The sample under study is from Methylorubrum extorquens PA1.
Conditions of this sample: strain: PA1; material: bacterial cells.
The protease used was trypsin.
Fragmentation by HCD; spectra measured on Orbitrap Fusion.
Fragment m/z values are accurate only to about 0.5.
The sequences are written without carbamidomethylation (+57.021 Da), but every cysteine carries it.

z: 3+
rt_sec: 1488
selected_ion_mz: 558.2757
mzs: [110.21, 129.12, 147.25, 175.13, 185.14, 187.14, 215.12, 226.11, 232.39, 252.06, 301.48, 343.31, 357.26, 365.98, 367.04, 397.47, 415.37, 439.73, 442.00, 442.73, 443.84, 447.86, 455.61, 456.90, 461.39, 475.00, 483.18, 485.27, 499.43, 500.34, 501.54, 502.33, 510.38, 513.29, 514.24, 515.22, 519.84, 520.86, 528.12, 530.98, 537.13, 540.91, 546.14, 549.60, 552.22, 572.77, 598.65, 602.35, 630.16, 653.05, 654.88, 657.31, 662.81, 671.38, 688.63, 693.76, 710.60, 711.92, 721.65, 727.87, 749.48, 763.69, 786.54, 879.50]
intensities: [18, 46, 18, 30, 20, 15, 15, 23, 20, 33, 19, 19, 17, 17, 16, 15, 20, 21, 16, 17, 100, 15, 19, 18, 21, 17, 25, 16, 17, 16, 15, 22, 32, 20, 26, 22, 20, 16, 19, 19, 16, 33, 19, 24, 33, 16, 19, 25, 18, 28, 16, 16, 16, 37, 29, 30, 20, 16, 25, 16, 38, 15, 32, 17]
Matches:
- ACHNFEKN[+0.9840]GVGPTLK (confidence 0.98)
Modifications: deamidation on N8 | Elemental formula: C72H113N21O23S | Calculated mass: 1671.8039 Da | Matched intensity: 21% | Precursor neutral mass: 1671.805 Da | Order not fixed by the main ion series: A1-C2, E6-K7, G9-L14
Identified fragments:
129.12 y1-H2O+
671.38 y7+
552.22 parent-H2O+++
786.54 y8+
653.05 y12++
483.18 b4+
721.65 y13++
185.14 b3++
147.25 y1+
110.21 imm H
630.16 b5+